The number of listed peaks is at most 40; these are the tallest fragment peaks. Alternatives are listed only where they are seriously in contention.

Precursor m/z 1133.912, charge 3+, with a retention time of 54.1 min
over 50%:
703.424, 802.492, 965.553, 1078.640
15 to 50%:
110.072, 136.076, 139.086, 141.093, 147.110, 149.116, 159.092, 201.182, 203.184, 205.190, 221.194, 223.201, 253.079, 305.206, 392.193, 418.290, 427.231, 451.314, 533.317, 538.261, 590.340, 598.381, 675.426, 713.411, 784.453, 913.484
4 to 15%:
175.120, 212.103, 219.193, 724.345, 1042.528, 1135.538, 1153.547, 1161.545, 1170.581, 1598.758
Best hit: (itraq8)-IDGIVYLPGGPTQWGQNEQEEADK(itraq8)F
Confidence in the match: 0.99
Mods: an iTRAQ 8-plex tag on the N-terminus and an iTRAQ 8-plex tag on K24
Calculated mass: 3398.7244 Da
Explained intensity: 64%
Bonds covered: 14 of 24
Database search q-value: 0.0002
From protein: Uncharacterized protein (C7M84_022289, A0A3R7MS62)
Location: 76-100
Taxon: Penaeus vannamei
Termini: one end was not made by the enzyme
Order not shown by the fragments: P8-W14, G15-E18, K24-F25
Labelled peaks: 136.076 immonium Y | 159.092 immonium W | 212.103 internal-PGG | 418.290 b1 | 533.317 b2 | 538.261 internal-PGGPTQ | 590.340 b3 | 598.381 y2 | 675.426 a4 | 703.424 b4 | 713.411 y3 | 784.453 y4 | 802.492 b5 | 913.484 y5 | 965.553 b6 | 1042.528 y6 | 1078.640 b7 | 1153.547 y7-NH3 | 1161.545 y18^2+ | 1170.581 y7 | 1598.758 y11

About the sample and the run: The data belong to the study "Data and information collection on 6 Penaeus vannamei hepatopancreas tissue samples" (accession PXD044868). Sample from Penaeus vannamei. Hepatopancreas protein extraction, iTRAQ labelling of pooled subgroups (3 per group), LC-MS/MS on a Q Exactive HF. Sample details: material: hepatopancreas; treatment: white spot syndrome virus infection; time: 12 h post infection. The proteins were cleaved with trypsin. The mass spectrometer used for acquisition was Q Exactive HF.